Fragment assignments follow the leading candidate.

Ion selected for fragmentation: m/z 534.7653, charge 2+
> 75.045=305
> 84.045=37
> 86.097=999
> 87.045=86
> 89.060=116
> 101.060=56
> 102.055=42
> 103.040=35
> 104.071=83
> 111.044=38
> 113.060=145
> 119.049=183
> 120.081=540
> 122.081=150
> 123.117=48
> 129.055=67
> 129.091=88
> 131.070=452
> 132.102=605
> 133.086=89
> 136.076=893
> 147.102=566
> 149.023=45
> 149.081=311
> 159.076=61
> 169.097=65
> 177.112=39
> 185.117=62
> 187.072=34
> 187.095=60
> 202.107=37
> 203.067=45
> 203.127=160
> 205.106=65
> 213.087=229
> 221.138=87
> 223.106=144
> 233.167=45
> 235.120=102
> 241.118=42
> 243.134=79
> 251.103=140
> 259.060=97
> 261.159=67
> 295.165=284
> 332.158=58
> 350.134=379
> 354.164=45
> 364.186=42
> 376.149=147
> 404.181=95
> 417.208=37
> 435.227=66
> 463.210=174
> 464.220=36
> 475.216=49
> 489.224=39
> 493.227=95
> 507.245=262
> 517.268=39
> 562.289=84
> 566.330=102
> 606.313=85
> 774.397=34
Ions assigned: {"132.102": "y(1) +L", "295.165": "y(2) +Y", "507.245": "y(4) +PD", "606.313": "y(5) +V", "203.067": "b(2) +SD", "350.134": "b(3) +F", "562.289": "b(5) +LV", "213.087": "int PD", "233.167": "int FL-28", "261.159": "int FL", "376.149": "int PDY", "475.216": "int VPDY", "86.097": "Imm-L/I", "120.081": "Imm-F", "136.076": "Imm-Y"}
Potential peptides:
1. SDFLVPDYL (confidence 99%)
Modifications: none | Molecular formula: C51H73N9O16 | Precursor mass error: -1.4 ppm | Backbone bonds with an ion: 6 of 8 | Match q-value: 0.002 | Protein match: Zinc finger and BTB domain-containing protein 44 (ZBTB44, Q8NCP5) | Protein positions: 523-531 | Species: Homo sapiens | Neutral mass: 1067.516 Da | Order taken from the database: S1-D2, P6-D7

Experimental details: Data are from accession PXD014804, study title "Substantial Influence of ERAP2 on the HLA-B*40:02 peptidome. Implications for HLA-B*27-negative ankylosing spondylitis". The sample was prepared from Homo sapiens. Recorded for this sample: strain: HMy2.C1R transfected with HLA-B*40:02; material: B lymphoblastoid cells; extract: HLA class I-bound peptides (W6/32 immunoaffinity, acid elution). Prep note: protease digestion skipped. Run on Q Exactive, fragmented with HCD.